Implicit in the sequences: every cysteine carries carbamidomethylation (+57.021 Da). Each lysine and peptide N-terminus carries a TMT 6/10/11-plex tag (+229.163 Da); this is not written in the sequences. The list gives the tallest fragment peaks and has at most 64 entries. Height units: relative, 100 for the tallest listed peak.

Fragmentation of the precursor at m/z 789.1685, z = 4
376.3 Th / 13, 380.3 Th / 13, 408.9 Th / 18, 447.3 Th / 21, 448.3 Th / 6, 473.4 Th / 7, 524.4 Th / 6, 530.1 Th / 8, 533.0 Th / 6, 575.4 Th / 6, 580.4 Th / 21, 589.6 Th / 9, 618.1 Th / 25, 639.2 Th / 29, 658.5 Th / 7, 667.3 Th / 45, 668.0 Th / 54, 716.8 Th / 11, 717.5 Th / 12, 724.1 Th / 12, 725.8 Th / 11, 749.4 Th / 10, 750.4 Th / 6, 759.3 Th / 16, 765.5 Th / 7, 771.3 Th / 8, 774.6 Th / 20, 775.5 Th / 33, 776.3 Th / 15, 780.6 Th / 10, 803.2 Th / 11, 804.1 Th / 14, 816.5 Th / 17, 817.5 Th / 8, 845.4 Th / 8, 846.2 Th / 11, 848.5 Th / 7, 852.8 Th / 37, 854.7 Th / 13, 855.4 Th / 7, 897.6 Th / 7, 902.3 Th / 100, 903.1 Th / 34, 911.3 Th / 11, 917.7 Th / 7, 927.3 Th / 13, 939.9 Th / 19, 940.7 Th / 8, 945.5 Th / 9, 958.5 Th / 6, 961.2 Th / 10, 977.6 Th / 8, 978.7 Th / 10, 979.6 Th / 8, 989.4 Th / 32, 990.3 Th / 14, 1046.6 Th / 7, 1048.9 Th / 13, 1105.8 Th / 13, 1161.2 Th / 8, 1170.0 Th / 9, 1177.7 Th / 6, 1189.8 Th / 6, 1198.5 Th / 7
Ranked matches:
  SADFVVESIGSEVGTLGFAIEGPSQAK, secure
Chemical formula: C135[13C]8H227N31[15N]2O46; Precursor error: -6.3 ppm; Bonds covered: 17 of 26; Precursor neutral mass: 3152.645 Da; Residues whose order the peaks leave open: S1-V5, S8-I9, G10-E12, F18-A19, P23-S24
What each peak is:
* 376.3 = y1 +K
* 447.3 = y2 +A
* 575.4 = y3 +Q
* 759.3 = y5 +PS
* 380.3 = y5(2+)
* 816.5 = y6 +G
* 408.9 = y6(2+)
* 945.5 = y7 +E
* 473.4 = y7(2+)
* 530.1 = y8(2+) +I
* 667.3 = y11(2+) +GFA
* 724.1 = y12(2+) +L
* 774.6 = y13(2+) +T
* 803.2 = y14(2+) +G
* 852.8 = y15(2+) +V
* 989.4 = y18(2+) +GSE
* 749.4 = b5
* 848.5 = b6 +V
* 977.6 = b7 +E
* 1177.7 = b9 +SI
* 775.5 = b13(2+)
* 804.1 = b14(2+) +G
* 854.7 = b15(2+) +T
* 911.3 = b16(2+) +L
* 939.9 = b17(2+) +G
* 1048.9 = b19(2+) +FA
* 1170.0 = b21(2+) +IE
* 765.5 = y13-H2O(2+)
* 1046.6 = b8-H2O
* 845.4 = b15-H2O(2+)
* 902.3 = b16-H2O(2+)
* 448.3 = y2 iso1
* 750.4 = b5 iso1
* 817.5 = y6 iso1

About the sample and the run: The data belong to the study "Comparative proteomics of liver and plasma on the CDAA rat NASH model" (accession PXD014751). The sample comes from Rattus norvegicus. Sample conditions: strain: Han Wistar (RjHan:WI); time: 12 weeks on diet; diet: CDAA and CSAA animals mixed in one TMT plex. Digest: trypsin. Instrument: Orbitrap Fusion Lumos (fragmentation by CID). Fragments were measured at unit resolution, so match them within 0.5 m/z.